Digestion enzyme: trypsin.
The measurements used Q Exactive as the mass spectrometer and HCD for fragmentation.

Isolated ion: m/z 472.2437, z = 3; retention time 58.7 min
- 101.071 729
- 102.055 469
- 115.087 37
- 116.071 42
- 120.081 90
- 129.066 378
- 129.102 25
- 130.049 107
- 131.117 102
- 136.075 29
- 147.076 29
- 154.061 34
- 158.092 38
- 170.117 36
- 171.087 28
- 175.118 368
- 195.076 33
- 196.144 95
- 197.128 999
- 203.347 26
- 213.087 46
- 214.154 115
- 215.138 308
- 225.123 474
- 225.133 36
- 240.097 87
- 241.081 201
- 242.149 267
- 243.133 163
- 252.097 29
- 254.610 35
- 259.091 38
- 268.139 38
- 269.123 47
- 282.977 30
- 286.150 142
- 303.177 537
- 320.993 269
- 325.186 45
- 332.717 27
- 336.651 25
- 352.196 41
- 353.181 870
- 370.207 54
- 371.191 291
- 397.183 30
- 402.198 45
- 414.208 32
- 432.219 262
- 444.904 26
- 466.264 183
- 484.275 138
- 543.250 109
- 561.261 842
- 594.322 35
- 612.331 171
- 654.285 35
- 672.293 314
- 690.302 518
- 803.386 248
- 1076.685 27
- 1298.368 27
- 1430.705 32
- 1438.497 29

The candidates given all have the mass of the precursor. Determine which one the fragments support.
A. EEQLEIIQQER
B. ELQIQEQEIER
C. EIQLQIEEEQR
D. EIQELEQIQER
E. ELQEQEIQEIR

It is C, EIQLQIEEEQR.

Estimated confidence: 99%
Ion assignments: 175.118 y1 | 303.177 y2 | 432.219 y3 | 561.261 y4 | 690.302 y5 | 803.386 y6 | 402.198 y6^2 | 243.133 b2 | 371.191 b3 | 484.275 b4 | 612.331 b5 | 158.092 y1-NH3 | 286.150 y2-NH3 | 414.208 y3-H2O | 543.250 y4-H2O | 672.293 y5-H2O | 336.651 y5-H2O^2 | 225.123 b2-H2O | 353.181 b3-H2O | 466.264 b4-H2O | 594.322 b5-H2O | 102.055 a1 | 215.138 a2 | 214.154 internal IQ-CO | 241.081 internal EE-H2O | 242.149 internal IQ | 259.091 internal EE | 370.207 internal QLQ | 101.071 imm. Q